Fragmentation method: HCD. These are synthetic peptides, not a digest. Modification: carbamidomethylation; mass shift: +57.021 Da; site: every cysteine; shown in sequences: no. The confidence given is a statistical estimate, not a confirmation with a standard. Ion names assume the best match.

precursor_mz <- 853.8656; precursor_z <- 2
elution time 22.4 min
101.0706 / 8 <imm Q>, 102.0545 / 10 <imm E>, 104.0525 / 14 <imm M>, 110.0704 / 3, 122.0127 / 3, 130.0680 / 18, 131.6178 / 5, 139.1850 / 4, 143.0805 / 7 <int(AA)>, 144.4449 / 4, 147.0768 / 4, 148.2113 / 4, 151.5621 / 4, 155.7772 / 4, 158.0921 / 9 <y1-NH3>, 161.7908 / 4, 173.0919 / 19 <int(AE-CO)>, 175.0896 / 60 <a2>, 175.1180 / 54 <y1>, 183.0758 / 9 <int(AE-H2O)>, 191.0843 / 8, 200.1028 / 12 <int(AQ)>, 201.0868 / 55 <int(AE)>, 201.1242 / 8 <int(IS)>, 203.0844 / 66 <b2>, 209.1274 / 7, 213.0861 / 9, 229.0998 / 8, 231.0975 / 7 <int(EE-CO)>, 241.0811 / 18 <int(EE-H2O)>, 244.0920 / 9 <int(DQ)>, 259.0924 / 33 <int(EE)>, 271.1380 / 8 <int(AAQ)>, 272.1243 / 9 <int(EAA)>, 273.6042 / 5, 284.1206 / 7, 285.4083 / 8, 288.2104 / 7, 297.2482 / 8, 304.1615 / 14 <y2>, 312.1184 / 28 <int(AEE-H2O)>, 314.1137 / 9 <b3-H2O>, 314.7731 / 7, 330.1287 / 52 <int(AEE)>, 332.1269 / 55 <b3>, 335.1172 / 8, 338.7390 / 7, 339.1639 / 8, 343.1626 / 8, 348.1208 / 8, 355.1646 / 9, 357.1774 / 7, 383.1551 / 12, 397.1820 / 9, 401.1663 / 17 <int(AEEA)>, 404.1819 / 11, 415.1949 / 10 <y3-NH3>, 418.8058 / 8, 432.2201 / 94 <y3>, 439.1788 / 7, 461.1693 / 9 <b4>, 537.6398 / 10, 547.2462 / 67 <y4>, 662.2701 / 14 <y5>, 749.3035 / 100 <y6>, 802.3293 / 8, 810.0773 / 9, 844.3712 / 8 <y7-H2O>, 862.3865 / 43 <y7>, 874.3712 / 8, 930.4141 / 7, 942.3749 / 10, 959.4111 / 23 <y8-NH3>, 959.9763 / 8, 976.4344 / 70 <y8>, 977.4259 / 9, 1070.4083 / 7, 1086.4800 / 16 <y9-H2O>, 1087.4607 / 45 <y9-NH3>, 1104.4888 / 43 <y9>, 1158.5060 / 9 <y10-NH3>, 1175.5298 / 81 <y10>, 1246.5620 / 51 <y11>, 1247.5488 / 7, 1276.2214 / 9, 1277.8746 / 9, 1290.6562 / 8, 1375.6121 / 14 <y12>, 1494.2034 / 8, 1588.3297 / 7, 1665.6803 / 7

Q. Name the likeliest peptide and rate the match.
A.
* MAEEAAQNISDDQER - 0.99